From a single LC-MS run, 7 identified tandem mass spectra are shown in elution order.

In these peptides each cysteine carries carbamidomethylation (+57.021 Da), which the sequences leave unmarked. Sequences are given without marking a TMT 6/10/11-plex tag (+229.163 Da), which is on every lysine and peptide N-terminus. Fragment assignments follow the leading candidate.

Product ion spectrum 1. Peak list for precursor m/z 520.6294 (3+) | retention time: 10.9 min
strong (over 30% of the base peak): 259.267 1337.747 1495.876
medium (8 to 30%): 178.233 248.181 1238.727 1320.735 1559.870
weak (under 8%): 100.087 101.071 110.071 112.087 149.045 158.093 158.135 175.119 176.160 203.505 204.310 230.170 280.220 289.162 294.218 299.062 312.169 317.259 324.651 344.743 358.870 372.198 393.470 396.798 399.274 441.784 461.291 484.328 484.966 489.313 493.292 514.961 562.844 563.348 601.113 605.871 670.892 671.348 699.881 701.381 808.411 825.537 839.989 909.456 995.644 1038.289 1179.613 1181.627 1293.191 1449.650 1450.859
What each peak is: 1238.727 = b7, 1559.870 = precursor, 489.313 = b5-H2O²⁺, 230.170 = whole tag, 110.071 = Imm-H, 995.644 = b5, 671.348 = y6-CH4SO, 825.537 = b3, 175.119 = y1, 441.784 = b4²⁺, 372.198 = y3-CH4SO, 909.456 = y8-CH4SO, 808.411 = y7-CH4SO, 294.218 = b1²⁺, 562.844 = b6²⁺, 514.961 = precursor-NH3³⁺, 344.743 = b2²⁺, 158.093 = y1-NH3, 112.087 = Imm-R-NH3
Match: KTHGLENM(ox)R (fairly high)

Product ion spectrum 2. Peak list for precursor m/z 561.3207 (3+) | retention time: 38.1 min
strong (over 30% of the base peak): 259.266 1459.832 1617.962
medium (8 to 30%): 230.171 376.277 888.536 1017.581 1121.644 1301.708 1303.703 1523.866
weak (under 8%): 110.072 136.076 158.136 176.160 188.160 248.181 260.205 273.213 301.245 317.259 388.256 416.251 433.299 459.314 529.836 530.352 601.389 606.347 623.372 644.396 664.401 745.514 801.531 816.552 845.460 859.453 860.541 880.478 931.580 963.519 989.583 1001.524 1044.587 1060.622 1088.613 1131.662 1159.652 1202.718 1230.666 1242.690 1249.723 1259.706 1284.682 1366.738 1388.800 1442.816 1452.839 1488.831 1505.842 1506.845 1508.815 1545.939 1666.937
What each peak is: 230.171 = whole tag, 888.536 = b3, 376.277 = y1, 1017.581 = b4, 1088.613 = b5, 1159.652 = b6, 989.583 = a4, 1060.622 = a5, 1202.718 = y7-CH4SO, 1131.662 = a6, 530.352 = y3-CH4SO, 459.314 = y2-CH4SO, 601.389 = y4-CH4SO, 388.256 = a1, 845.460 = y6-CH4SO, 1242.690 = b7-CH4SO, 860.541 = a3, 745.514 = a2, 416.251 = b1
Match: WKDEAAM(ox)K (fairly high)

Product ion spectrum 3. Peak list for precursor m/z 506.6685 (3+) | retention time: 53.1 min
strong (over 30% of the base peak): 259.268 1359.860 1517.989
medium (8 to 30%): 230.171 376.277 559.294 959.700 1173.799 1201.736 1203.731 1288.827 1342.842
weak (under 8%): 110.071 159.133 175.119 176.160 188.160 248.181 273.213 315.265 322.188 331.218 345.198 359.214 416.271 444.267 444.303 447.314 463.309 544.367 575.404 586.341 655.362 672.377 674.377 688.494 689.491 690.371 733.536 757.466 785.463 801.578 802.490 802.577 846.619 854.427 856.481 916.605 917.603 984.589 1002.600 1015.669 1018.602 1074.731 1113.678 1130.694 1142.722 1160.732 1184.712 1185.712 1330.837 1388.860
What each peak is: 1517.989 = precursor, 959.700 = y4, 230.171 = whole tag, 559.294 = b3, 376.277 = y1, 1173.799 = y6, 345.198 = b1, 672.377 = b4, 785.463 = b5, 1074.731 = y5, 1142.722 = b6, 733.536 = y2, 846.619 = y3, 416.271 = a2, 444.267 = b2, 757.466 = a5
Match: DVDLLKK (high)

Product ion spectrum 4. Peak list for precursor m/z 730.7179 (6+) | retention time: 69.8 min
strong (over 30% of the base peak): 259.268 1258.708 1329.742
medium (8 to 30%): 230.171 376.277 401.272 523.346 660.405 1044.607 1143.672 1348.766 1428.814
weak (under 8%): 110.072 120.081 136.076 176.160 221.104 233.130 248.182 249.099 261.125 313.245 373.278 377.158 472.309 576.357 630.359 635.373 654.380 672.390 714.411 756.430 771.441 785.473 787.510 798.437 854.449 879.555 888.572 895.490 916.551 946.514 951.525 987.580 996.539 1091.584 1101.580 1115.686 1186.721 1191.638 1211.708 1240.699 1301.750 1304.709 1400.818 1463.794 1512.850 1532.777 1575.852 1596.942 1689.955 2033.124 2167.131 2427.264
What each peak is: 1258.708 = b8, 1329.742 = b9, 1428.814 = b10, 1044.607 = b6, 230.171 = whole tag, 376.277 = y1, 660.405 = y3, 523.346 = y2, 1143.672 = b7, 916.551 = b4, 1575.852 = b11, 987.580 = b5, 233.130 = int(M(ox)L-CO), 895.490 = int(PYYNK), 1532.777 = y11-CH4SO, 136.076 = Imm-Y, 1115.686 = a7, 110.072 = Imm-H, 2427.264 = y16-CH4SO, 771.441 = y4-NH3, 787.510 = b3, 1400.818 = a10, 261.125 = int(M(ox)L), 1301.750 = a9, 951.525 = y5, 2167.131 = y14-CH4SO, 635.373 = int(YNK), 472.309 = int(NK), 1240.699 = b8-H2O, 120.081 = Imm-F, 798.437 = int(YYNK), 1091.584 = y7-CH4SO
Match: KAEEAGVDAVM(ox)LVTPYYNKPSQEGM(ox)YQHFK (fairly high)

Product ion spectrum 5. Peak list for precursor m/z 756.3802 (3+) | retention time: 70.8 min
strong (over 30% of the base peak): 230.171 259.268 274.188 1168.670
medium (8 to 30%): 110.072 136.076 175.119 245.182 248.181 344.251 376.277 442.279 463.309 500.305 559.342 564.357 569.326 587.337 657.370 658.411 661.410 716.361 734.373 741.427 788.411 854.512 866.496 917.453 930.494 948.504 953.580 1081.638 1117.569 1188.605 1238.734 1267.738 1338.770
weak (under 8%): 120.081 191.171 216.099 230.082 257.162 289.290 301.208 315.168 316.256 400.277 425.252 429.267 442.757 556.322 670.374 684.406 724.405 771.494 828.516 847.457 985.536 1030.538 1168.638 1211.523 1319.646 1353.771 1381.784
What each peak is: 274.188 = y2, 230.171 = whole tag, 734.373 = b5, 930.494 = b7-H2O, 948.504 = b7, 917.453 = y8, 175.119 = y1, 569.326 = b4-H2O, 716.361 = b5-H2O, 788.411 = y7, 1117.569 = y10, 587.337 = b4, 442.279 = y4, 500.305 = b3, 559.342 = a4, 1188.605 = y11, 657.370 = y6, 847.457 = b6, 670.374 = b5-CH4SO, 1030.538 = y9, 425.252 = y4-NH3, 257.162 = y2-NH3, 429.267 = b2, 301.208 = b1, 556.322 = y5, 1319.646 = y12
Match: AQASM(ox)LTMASLEMTNPAVR (fairly high)

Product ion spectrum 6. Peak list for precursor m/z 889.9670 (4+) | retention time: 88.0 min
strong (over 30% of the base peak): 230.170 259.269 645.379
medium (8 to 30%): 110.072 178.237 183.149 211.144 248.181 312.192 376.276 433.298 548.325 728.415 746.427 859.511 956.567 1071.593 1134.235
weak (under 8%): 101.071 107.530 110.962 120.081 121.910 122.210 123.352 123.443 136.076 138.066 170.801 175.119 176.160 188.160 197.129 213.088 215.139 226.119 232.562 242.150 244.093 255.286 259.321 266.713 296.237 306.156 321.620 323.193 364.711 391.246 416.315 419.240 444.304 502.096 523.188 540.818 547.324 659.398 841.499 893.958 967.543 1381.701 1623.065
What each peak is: 230.170 = whole tag, 433.298 = y2, 746.427 = b5, 859.511 = b6, 110.072 = Imm-H, 1071.593 = b8, 376.276 = y1, 956.567 = b7, 312.192 = int(PLT), 728.415 = b5-H2O, 841.499 = b6-H2O, 136.076 = Imm-Y, 364.711 = y5-NH3²⁺, 1381.701 = b10, 306.156 = int(PAH), 659.398 = b4, 523.188 = int(PDYM(ox)), 444.304 = b2, 419.240 = int(PAHL), 101.071 = Imm-Q
Match: TLSQSLPDYM(ox)VPAHLIQM(ox)DSLPLTPNGK (fairly high)

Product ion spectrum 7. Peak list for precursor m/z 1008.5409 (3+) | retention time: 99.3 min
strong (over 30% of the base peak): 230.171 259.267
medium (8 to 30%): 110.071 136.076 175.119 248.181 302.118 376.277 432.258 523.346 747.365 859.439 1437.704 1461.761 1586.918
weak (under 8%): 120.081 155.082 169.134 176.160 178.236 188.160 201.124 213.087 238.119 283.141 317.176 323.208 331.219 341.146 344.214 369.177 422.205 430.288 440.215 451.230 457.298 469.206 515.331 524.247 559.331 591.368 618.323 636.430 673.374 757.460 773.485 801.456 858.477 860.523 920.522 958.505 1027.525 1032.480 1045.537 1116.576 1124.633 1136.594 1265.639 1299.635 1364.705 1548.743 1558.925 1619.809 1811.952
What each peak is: 230.171 = whole tag, 859.439 = b6, 1437.704 = y13, 432.258 = y4, 1586.918 = b11, 175.119 = y1, 747.365 = y7, 120.081 = Imm-F, 673.374 = b4, 344.214 = b1, 1558.925 = a11, 1027.525 = b8-H2O, 1116.576 = b9, 457.298 = b2, 1045.537 = b8, 958.505 = b7, 618.323 = y6
Match: NLTDADVSALKPFAFIDEADISGR (high)

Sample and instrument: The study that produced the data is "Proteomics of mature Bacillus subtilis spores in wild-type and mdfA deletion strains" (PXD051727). Sample source (organism): Bacillus subtilis PY79. The study asks how metabolic differentiation during sporulation, which depends on the mdfA (yjbA) gene, affects the proteome of mature Bacillus subtilis spores. Wild-type and mdfA deletion spores were labelled with two TMT10plex tags (129C and 130N), combined, and split into eight high-pH reversed-phase fractions. Experimental condition: strain: PY79; material: mature spores; extract: high pH reversed-phase peptide fraction; fraction: 5. Protease: trypsin. Acquisition instrument: Orbitrap Fusion.